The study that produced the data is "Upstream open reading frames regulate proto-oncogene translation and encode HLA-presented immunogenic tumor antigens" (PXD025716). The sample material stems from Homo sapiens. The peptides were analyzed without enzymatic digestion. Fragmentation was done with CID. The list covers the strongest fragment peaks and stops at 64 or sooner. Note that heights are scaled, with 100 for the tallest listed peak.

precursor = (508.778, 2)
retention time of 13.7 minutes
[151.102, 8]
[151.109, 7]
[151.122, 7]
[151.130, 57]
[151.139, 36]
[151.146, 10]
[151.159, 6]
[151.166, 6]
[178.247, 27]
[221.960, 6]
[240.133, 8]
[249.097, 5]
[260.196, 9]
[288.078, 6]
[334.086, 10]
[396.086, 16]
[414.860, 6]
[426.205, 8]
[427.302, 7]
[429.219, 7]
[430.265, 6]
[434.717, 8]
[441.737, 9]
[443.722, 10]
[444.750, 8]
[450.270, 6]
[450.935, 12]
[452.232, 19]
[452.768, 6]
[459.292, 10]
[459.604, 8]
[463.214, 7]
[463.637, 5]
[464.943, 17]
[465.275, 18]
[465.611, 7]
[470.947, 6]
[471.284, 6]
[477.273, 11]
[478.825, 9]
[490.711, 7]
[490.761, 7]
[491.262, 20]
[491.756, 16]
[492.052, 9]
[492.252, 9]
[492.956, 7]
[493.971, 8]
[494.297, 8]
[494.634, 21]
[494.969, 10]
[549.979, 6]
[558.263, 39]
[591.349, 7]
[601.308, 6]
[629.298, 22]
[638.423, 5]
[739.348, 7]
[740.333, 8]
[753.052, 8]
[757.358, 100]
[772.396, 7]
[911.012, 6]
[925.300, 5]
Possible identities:
  NRSAEAQKL: 0.99
Molecular formula: C41H73N15O15 | Explained intensity: 27% | Bonds covered: 4 of 8 | From protein: ATP-dependent RNA helicase DDX18 (DDX18, Q9NVP1) | Location: 290-298 | Species: Homo sapiens | Neutral mass: 1015.541 Da
Labelled peaks: 260.196 -> y(2); 429.219 -> b(4); 434.717 -> b(8)-NH3++; 459.292 -> y(4); 558.263 -> b(5); 601.308 -> a(6); 629.298 -> b(6); 739.348 -> b(7)-H2O; 740.333 -> b(7)-NH3; 757.358 -> b(7)